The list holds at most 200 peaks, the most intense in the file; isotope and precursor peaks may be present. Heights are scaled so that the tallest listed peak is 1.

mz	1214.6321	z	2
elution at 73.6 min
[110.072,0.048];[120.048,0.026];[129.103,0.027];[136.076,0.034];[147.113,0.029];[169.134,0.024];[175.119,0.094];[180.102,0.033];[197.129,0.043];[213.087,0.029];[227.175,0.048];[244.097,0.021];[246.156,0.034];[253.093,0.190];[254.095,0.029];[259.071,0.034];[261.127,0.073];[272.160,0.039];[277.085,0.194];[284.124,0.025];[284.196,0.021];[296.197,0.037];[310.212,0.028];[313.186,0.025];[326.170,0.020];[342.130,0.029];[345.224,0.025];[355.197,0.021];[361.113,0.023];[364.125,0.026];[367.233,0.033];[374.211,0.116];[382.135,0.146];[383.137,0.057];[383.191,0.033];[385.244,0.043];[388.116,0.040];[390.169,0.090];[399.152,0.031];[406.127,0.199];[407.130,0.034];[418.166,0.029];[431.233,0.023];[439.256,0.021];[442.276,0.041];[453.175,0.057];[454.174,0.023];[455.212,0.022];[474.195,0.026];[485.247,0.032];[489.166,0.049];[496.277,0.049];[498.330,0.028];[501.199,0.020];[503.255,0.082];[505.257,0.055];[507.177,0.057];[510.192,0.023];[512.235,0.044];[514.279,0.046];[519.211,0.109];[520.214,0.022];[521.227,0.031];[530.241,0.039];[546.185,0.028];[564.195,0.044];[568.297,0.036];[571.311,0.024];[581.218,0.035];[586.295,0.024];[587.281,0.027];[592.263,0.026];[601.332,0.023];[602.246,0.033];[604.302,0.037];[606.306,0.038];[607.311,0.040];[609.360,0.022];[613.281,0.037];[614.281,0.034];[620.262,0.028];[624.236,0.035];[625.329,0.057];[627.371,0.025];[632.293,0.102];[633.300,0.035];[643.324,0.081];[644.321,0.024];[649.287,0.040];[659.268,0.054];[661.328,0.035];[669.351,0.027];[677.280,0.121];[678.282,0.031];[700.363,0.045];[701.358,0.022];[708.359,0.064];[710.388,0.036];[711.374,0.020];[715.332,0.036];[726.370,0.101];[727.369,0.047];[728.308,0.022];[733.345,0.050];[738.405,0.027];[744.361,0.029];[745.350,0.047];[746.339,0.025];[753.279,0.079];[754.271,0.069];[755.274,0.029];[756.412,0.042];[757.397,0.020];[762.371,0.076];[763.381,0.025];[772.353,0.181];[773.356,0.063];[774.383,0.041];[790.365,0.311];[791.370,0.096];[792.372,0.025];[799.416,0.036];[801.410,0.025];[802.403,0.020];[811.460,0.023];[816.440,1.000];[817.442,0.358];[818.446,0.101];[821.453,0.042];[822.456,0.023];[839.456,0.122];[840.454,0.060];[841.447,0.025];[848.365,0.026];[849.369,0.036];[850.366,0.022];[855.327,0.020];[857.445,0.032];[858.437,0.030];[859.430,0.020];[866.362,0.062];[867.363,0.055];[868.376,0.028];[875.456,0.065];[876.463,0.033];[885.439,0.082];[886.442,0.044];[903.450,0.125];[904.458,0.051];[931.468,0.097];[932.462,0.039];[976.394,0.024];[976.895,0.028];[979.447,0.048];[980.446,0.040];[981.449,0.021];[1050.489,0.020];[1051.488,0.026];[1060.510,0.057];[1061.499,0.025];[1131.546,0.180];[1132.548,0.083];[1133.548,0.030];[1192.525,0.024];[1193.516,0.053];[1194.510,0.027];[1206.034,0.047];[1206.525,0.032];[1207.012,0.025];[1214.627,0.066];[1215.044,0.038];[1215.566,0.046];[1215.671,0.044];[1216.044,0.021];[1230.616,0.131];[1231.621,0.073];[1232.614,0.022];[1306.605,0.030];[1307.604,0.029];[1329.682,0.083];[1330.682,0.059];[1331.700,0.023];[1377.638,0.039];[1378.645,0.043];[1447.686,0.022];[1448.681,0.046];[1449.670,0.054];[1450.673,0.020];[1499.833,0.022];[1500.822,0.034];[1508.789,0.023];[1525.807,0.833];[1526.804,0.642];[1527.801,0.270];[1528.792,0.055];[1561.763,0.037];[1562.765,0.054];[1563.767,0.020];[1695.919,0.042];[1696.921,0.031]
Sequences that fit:
1. LLM(+15.99)EETGIPVVVAEDPLTC(+57.02)VAR, secure
Mods: oxidation on M3 and carbamidomethylation on C19; Calculated mass: 2427.2389 Da; Error: +4.4 ppm; Backbone bonds with an ion: 18 of 21; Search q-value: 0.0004; Residues whose order the peaks leave open: P9-V10, P16-L17
Peak identities: 169.134 [int. PV-CO] | 175.119 [y1] | 197.129 [int. PV] | 213.087 [int. DP] | 227.175 [b2] | 246.156 [y2] | 261.127 [int. LM(+15.99)] | 272.160 [int. TGI] | 277.085 [int. M(+15.99)E] | 296.197 [int. PVV] | 310.212 [b3-CH4SO] | 326.170 [int. DPL] | 342.130 [int. EDP] | 345.224 [y3] | 367.233 [int. GIPV] | 374.211 [b3] | 388.116 [int. M(+15.99)EE-H2O] | 390.169 [int. LM(+15.99)E] | 406.127 [int. M(+15.99)EE] | 407.130 [int. M(+15.99)EE M+1] | 439.256 [b4-CH4SO] | 455.212 [int. EDPL] | 485.247 [b4-H2O] | 503.255 [b4] | 505.257 [y4] | 507.177 [int. M(+15.99)EET] | 519.211 [int. LM(+15.99)EE] | 520.214 [int. LM(+15.99)EE M+1] | 568.297 [b5-CH4SO] | 604.302 [a5] | 606.306 [y5] | 632.293 [b5] | 633.300 [b5 M+1] | 715.332 [b6-H2O] | 726.370 [b7-CH4SO] | 727.369 [b7-CH4SO M+1] | 733.345 [b6] | 762.371 [a7] | 763.381 [a7 M+1] | 772.353 [b7-H2O] | 773.356 [b7-H2O M+1] | 790.365 [b7] | 791.370 [b7 M+1] | 792.372 [b7 M+2] | 799.416 [y7-NH3] | 816.440 [y7] | 817.442 [y7 M+1] | 818.446 [y7 M+2] | 839.456 [y16-H2O++] | 875.456 [a8] | 876.463 [a8 M+1] | 885.439 [b8-H2O] | 886.442 [b8-H2O M+1] | 903.450 [b8] | 904.458 [b8 M+1] | 931.468 [y8] | 1060.510 [y9] | 1131.546 [y10] | 1132.548 [y10 M+1] | 1133.548 [y10 M+2] | 1214.627 [parent++] | 1230.616 [y11] | 1231.621 [y11 M+1] | 1232.614 [y11 M+2] | 1329.682 [y12] | 1330.682 [y12 M+1] | 1508.789 [y14-NH3] | 1525.807 [y14] | 1526.804 [y14 M+1] | 1527.801 [y14 M+2] | 1528.792 [y14 M+3] | 1695.919 [y16] | 1696.921 [y16 M+1]

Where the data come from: Enzymatic digestion was performed using trypsin. For these measurements the instrument was Q Exactive HF and fragmentation was done by HCD.